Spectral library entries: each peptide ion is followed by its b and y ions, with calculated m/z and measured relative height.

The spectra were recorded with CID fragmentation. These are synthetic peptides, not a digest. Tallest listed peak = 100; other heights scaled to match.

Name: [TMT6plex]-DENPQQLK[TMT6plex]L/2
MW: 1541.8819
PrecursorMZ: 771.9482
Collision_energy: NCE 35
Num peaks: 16
345.20 27 b1
474.24 35 b2
489.36 25 y2
588.28 57 b3
599.85 1 y8²⁺
602.44 21 y3
685.34 4 b4
706.40 100 b8²⁺
730.50 17 y4
813.39 14 b5
858.56 4 y5
941.45 23 b6
955.61 83 y6
1054.54 23 b7
1069.66 47 y7
1198.70 19 y8

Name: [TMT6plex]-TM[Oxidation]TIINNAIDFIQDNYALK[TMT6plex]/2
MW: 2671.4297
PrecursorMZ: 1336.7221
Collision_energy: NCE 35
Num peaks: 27
376.28 14 y1
478.25 7 b2
489.36 21 y2
560.40 14 y3
579.30 7 b3
692.39 29 b4
723.46 14 y4
805.47 29 b5
837.50 100 y5
919.51 21 b6
952.53 36 y6
1033.55 21 b7
1047.58 7 y16²⁺
1080.59 50 y7
1104.59 21 b8
1193.67 29 y8
1217.68 43 b9
1340.74 36 y9
1455.77 43 y10
1479.77 21 b11
1568.85 29 y11
1592.86 14 b12
1639.89 14 y12
1753.93 21 y13
1835.94 29 b14
1867.98 21 y14
1981.06 14 y15

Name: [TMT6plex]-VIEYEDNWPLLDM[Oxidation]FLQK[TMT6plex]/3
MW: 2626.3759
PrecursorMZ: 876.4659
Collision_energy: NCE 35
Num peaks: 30
329.24 2 b1
376.28 35 y1
442.32 4 b2
456.26 4 y5²⁺
504.33 41 y2
513.78 2 y6²⁺
570.32 7 y7²⁺
571.37 5 b3
617.42 31 y3
626.86 2 y8²⁺
675.39 92 y9²⁺
734.43 7 b4
764.49 18 y4
768.43 15 y10²⁺
825.45 6 y11²⁺
863.47 7 b5
911.52 8 y5
978.50 5 b6
1026.55 31 y6
1092.54 29 b7
1093.54 12 y15²⁺
1139.63 9 y7
1150.08 2 y16²⁺
1252.72 2 y8
1278.62 100 b8
1349.77 21 y9
1375.67 3 b9
1488.76 10 b10
1601.84 12 b11
1716.87 2 b12

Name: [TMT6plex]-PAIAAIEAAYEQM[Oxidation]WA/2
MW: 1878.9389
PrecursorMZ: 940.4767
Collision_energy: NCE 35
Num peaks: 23
398.26 5 b2
423.17 8 y3
511.34 13 b3
551.23 11 y4
582.38 8 b4
653.42 13 b5
680.27 16 y5
766.50 50 b6
843.33 53 y6
895.55 100 b7
914.37 24 y7
966.58 32 b8
985.41 16 y8
1037.62 84 b9
1114.45 34 y9
1200.68 55 b10
1227.54 8 y10
1298.57 5 y11
1329.73 24 b11
1369.61 8 y12
1457.78 13 b12
1482.69 3 y13
1604.82 8 b13

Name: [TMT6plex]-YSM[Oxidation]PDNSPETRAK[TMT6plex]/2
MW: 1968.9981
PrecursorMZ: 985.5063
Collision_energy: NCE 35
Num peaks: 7
566.32 1 y8²⁺
704.46 3 y4
839.38 3 b5
930.56 1 y6
953.42 100 b6
1131.63 7 y8
1343.71 2 y10

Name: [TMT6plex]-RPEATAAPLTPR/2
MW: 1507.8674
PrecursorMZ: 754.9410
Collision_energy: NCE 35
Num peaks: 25
272.17 4 y2
373.22 1 y3
386.27 36 b1
428.25 2 b6²⁺
463.77 6 b7²⁺
483.32 2 b2
512.29 7 b8²⁺
568.83 14 b9²⁺
583.36 7 y5
612.37 20 b3
619.36 16 b10²⁺
654.39 8 y6
667.89 7 b11²⁺
683.40 1 b4
725.43 23 y7
784.45 2 b5
826.48 5 y8
855.49 6 b6
897.52 31 y9
926.53 17 b7
1026.56 1 y10
1123.61 100 y11
1136.66 6 b9
1237.71 13 b10
1334.76 5 b11

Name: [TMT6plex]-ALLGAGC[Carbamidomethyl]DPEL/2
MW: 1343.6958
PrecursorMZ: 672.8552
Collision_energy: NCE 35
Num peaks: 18
301.21 5 b1
358.20 46 y3
414.29 10 b2
473.22 23 y4
527.38 28 b3
584.40 10 b4
633.25 5 y5
655.43 40 b5
690.28 25 y6
712.46 5 b6
761.31 6 y7
818.33 22 y8
872.49 34 b7
931.42 10 y9
987.51 100 b8
1044.50 4 y10
1084.57 2 b9
1213.61 5 b10

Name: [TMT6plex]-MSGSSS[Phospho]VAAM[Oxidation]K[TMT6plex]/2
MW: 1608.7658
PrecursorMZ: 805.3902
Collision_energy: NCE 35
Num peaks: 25
361.21 4 b1
376.28 53 y1
382.73 1 y5²⁺
448.24 7 b2
505.26 16 b3
509.75 1 y7²⁺
523.31 11 y2
553.26 1 y8²⁺
581.77 4 y9²⁺
592.30 12 b4
594.35 8 y3
625.29 4 y10²⁺
665.39 17 y4
679.33 17 b5
764.45 100 y5
846.33 5 b6
931.45 2 y6
945.40 5 b7
1016.43 10 b8
1018.48 7 y7
1087.47 6 b9
1105.52 5 y8
1162.54 4 y9
1234.50 16 b10
1249.57 5 y10

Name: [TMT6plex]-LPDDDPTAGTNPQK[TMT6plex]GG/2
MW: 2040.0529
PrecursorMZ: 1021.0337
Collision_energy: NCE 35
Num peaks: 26
343.25 18 b1
490.32 6 y3
555.33 21 b3
580.32 1 y10²⁺
618.38 1 y4
628.84 2 y11²⁺
670.36 45 b4
686.36 2 y12²⁺
715.43 28 y5
743.87 8 y13²⁺
785.39 100 b5
801.38 5 y14²⁺
829.47 9 y6
849.91 6 y15²⁺
930.52 3 y7
955.01 7 b14²⁺
987.54 8 y8
1054.53 3 b8
1058.58 4 y9
1212.59 3 b10
1256.68 58 y11
1326.64 5 b11
1371.71 13 y12
1486.73 3 y13
1601.76 3 y14
1698.81 5 y15

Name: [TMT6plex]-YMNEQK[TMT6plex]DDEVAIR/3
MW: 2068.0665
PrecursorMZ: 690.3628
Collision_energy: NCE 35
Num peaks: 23
229.66 8 y4²⁺
359.24 2 y3
393.23 8 b1
458.31 20 y4
524.27 6 b2
587.35 46 y5
626.84 12 b6²⁺
638.32 8 b3
651.86 23 y9²⁺
684.36 11 b7²⁺
702.38 22 y6
716.39 4 y10²⁺
741.87 100 b8²⁺
767.36 13 b4
773.41 8 y11²⁺
806.39 61 b9²⁺
817.41 5 y7
838.93 19 y12²⁺
855.92 35 b10²⁺
891.44 61 b11²⁺
895.42 3 b5
947.98 28 b12²⁺
1174.66 1 y8